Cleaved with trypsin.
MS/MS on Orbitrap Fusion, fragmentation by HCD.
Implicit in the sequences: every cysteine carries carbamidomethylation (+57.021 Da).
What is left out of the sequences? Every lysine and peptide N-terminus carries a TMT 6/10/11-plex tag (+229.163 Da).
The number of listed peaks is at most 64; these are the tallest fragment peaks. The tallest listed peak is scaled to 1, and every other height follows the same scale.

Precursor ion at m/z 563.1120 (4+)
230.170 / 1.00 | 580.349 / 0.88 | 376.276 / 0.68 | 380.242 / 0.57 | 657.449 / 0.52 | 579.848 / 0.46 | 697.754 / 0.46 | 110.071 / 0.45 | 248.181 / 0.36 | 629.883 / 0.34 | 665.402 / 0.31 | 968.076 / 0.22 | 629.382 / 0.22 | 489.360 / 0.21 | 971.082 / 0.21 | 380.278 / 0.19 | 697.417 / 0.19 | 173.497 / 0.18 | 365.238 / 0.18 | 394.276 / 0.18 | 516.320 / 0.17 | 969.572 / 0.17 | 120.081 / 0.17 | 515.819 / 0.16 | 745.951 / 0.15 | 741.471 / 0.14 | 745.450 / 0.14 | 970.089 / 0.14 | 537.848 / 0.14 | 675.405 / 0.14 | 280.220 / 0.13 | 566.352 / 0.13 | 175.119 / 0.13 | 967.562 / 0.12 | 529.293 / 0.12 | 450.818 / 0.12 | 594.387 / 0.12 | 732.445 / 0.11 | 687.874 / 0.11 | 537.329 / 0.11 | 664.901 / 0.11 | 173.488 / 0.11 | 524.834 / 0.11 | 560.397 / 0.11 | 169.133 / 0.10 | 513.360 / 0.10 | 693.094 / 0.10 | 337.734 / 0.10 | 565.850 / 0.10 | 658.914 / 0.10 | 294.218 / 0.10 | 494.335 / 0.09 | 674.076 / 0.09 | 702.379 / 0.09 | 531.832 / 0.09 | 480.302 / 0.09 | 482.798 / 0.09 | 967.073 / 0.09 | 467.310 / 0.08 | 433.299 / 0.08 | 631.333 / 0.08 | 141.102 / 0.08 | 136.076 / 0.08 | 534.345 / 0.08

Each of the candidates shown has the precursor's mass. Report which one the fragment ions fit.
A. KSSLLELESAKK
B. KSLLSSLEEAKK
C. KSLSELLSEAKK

Choice B (KSLLSSLEEAKK). How many b and y ions match? 4 for A, 12 for B and 6 for C.

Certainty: very high
What each peak is: cleaved tag 230.17, b1 2+ 294.22, b2 2+ 337.73, y1 376.28, b3 2+ 394.28, b4 2+ 450.82, y4 2+ 467.31, b5 2+ 494.34, y5 2+ 531.83, b6 2+ 537.85, b7 2+ 594.39, b8 2+ 658.91, y8 2+ 675.41